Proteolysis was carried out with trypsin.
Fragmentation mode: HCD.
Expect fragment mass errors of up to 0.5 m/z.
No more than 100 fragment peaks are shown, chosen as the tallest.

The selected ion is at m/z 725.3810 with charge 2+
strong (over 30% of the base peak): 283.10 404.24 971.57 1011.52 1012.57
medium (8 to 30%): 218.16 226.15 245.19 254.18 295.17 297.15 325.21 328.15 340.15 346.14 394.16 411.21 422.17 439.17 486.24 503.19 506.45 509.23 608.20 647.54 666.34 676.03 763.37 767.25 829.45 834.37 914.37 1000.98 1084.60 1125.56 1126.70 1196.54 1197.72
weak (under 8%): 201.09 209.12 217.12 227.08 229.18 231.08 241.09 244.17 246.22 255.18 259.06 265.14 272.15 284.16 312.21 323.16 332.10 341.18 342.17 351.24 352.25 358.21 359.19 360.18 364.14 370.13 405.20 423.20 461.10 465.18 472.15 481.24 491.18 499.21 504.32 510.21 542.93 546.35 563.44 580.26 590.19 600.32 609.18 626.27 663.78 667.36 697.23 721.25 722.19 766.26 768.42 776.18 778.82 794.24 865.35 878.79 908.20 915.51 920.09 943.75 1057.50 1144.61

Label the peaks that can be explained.
y2 (218.16), y3 (404.24), y4 (503.19), y5 (666.34), y7 (914.37), y8 (1011.52), y8^2 (506.45), y9 (1125.56), y10 (1196.54), y11^2 (647.54), y12^2 (676.03), b3 (254.18), b4 (325.21), b5 (439.17), y2-NH3 (201.09), y4-NH3 (486.24), b5-NH3 (422.17), a3 (226.15), a4 (297.15), a5 (411.21), y3 13C (405.20), b5-NH3 13C (423.20), y4 13C (504.32), y5 13C (667.36), y7 13C (915.51), y8 13C (1012.57), y9 13C (1126.70)

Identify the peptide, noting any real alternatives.
- VGPANPFTYVWAK (very high, 99%)

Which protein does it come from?
Uncharacterized protein YlbL (ylbL, O34470), residues 61 to 73.

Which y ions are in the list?
y2, y3, y4, y5, y7, y8, y9, y10, y11 and y12.

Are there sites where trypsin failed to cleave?
Zero missed sites.

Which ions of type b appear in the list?
b3, b4 and b5.